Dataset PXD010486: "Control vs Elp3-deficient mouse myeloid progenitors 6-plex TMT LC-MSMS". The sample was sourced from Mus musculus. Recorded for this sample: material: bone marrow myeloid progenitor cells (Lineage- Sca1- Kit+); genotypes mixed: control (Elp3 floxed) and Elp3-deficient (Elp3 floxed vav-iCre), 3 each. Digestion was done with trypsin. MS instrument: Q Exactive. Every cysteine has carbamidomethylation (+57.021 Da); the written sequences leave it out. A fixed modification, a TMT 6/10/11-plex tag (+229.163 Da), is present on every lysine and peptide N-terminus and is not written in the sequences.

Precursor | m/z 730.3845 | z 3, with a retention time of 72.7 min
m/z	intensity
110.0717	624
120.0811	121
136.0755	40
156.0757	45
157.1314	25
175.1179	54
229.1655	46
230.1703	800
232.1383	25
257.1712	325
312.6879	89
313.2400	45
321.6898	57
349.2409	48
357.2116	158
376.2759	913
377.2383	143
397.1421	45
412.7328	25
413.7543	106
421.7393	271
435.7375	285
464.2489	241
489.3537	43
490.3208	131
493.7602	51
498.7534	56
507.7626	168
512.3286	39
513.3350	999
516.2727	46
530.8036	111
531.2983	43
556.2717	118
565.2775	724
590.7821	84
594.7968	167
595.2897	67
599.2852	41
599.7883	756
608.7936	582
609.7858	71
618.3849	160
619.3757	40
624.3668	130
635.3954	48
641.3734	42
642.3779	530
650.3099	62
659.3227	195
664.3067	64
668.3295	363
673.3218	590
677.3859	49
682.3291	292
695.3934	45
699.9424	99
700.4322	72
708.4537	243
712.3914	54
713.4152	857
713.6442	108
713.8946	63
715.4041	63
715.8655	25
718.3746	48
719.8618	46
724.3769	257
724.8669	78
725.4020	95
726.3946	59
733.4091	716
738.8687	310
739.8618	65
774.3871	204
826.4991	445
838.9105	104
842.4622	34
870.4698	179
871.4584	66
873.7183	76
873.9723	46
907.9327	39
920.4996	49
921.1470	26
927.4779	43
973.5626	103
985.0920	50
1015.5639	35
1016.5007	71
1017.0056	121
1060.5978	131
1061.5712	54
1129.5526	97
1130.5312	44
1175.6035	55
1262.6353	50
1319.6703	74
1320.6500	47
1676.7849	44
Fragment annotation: 376.2759: y1, 513.3350: y2, 257.1712: y2++, 642.3779: y3, 321.6898: y3++, 713.4152: y4, 357.2116: y4++, 826.4991: y5, 413.7543: y5++, 973.5626: y6, 1060.5978: y7, 530.8036: y7++, 1319.6703: y10, 377.2383: b1, 490.3208: b2, 618.3849: b3, 733.4091: b4, 870.4698: b5, 435.7375: b5++, 464.2489: b6++, 507.7626: b7++, 1129.5526: b8, 565.2775: b8++, 608.7936: b9++, 682.3291: b10++, 738.8687: b11++, 774.3871: b12++, 838.9105: b13++, 624.3668: y3-H2O, 312.6879: y3-H2O++, 719.8618: y11-H2O++, 715.4041: b4-H2O, 498.7534: b7-H2O++, 556.2717: b8-H2O++, 599.7883: b9-H2O++, 673.3218: b10-H2O++, 349.2409: a1, 724.3769: precursor-H2O+++, 110.0717: Imm-H, 120.0811: Imm-F, 230.1703: tag ion
Call: FLQDHGSDSFLAEHK
Match probability: 0.99
Not ruled out: nothing close
Mods: only the fixed ones
Elemental formula: C93[13C]8H151N23[15N]2O29
Calculated monoisotopic mass: 2188.1319 Da
Error: -0.1 ppm
Matched intensity: 76%
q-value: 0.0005
Taxon: Mus musculus